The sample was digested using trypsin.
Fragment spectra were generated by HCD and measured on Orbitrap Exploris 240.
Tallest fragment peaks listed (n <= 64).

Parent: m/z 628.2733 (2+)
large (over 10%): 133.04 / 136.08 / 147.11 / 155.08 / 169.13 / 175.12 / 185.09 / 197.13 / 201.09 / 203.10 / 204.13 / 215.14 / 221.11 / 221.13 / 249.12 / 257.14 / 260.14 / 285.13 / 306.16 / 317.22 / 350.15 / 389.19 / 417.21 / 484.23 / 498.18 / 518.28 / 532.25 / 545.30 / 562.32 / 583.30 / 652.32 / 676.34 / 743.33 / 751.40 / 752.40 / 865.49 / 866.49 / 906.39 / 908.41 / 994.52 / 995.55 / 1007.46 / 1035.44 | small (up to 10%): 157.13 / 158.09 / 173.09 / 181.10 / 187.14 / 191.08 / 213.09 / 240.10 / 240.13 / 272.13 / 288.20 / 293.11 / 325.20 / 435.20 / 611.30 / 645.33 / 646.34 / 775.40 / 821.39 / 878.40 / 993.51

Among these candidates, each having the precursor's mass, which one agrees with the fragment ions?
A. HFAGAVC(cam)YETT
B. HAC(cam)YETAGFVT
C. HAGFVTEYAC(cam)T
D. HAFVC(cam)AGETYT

Answer: A
Matched ions (b and y): 8 for A, 0 for B, 0 for C and 1 for D.

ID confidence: near certain, 99%
Peak assignments:
m/z 133.04: C(cam) immonium
m/z 136.08: Y immonium
m/z 203.10: y2-H2O
m/z 221.11: y2
m/z 257.14: a2
m/z 285.13: b2
m/z 350.15: y3
m/z 484.23: b5
m/z 583.30: b6
m/z 743.33: b7
m/z 906.39: b8
m/z 1035.44: b9